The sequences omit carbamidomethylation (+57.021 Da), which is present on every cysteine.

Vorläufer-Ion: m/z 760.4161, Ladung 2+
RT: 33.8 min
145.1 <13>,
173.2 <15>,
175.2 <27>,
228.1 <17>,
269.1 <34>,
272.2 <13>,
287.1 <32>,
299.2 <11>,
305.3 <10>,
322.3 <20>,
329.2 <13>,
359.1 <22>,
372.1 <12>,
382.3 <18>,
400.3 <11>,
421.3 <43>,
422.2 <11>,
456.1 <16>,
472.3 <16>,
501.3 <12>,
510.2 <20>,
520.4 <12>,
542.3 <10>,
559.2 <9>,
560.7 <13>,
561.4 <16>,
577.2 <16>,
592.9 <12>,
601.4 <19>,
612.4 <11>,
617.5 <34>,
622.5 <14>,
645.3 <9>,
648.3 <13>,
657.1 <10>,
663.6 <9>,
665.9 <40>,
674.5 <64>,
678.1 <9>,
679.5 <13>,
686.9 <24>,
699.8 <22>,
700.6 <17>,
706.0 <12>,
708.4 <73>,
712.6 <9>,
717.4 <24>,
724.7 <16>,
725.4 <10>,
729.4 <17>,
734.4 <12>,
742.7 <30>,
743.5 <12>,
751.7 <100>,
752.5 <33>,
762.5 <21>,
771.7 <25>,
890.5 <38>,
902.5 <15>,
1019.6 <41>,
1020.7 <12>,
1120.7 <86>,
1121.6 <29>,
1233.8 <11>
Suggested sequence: ATNLTEQNKVVFR
ID confidence: 99%
Modified residues: none | Formula: C66H110N20O21 | Precursor error: +1.5 ppm | Matched intensity: 49% | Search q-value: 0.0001 | Species: Methylorubrum extorquens | Neutral mass: 1518.818 Da | Order not fixed by the main ion series: A1-T2
Fragment assignments: precursor-H2O 2+ at 751.7, y_9 at 1120.7, y_11 2+ at 674.5, y_3 at 421.3, y_8 at 1019.6, y_7 at 890.5, b_3-H2O at 269.1, y_10 2+ at 617.5, b_3 at 287.1, y_9 isotope at 1121.6, y_1 at 175.2, y_6 at 762.5, y_2 at 322.3, b_2 at 173.2, a_2 at 145.1, y_5 at 648.3, b_5 at 501.3, y_8 isotope at 1020.7, y_4 at 520.4, b_4 at 400.3, y_10 at 1233.8, b_6-H2O at 612.4, y_3 isotope at 422.2

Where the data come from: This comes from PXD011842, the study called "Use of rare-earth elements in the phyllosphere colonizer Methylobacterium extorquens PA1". Taxon: Methylorubrum extorquens PA1. Sample conditions: strain: PA1; material: bacterial cells. Peptides were generated by digestion with trypsin. Instrument and fragmentation method: Orbitrap Fusion, HCD. Low-resolution MS/MS; allow 0.5 m/z on fragment masses.